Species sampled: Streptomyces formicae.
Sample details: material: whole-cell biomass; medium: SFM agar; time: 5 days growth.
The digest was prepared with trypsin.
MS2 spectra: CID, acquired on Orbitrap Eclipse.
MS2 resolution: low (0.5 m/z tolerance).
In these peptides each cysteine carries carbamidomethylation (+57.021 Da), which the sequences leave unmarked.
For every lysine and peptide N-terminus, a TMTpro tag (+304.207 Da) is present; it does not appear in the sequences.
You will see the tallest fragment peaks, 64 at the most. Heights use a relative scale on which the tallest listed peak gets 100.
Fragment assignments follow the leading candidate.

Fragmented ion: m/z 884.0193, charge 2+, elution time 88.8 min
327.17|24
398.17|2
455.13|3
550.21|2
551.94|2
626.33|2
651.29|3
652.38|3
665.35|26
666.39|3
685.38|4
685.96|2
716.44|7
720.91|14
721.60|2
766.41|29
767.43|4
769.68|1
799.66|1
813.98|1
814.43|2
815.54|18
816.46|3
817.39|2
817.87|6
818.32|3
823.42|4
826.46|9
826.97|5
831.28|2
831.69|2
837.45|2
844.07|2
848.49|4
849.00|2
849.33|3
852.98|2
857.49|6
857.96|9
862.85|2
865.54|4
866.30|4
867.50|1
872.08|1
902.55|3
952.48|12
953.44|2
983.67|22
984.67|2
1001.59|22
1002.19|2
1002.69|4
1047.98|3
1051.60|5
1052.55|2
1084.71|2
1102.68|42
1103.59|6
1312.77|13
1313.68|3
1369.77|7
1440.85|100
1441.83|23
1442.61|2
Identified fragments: 327.17 = y(3); 398.17 = y(4); 455.13 = y(5); 665.35 = y(7); 766.41 = y(8); 865.54 = y(9); 952.48 = y(10); 1051.60 = y(11); 716.44 = b(5); 815.54 = b(6); 902.55 = b(7); 1001.59 = b(8); 1102.68 = b(9); 1312.77 = b(11); 1369.77 = b(12); 1440.85 = b(13); 550.21 = y(6)-18; 848.49 = y(9)-17; 983.67 = b(8)-18; 666.39 = y(7)+i; 767.43 = y(8)+i; 816.46 = b(6)+i; 953.44 = y(10)+i; 984.67 = b(8)-18+i; 1052.55 = y(11)+i; 1103.59 = b(9)+i; 1313.68 = b(11)+i; 1441.83 = b(13)+i
Top hit: AGLAVVSVTPLGAPNP
Probability correct: 99%
Other possibilities: none
Mods: only the fixed ones; Theoretical neutral mass: 1766.0263 Da; Explained intensity: 78%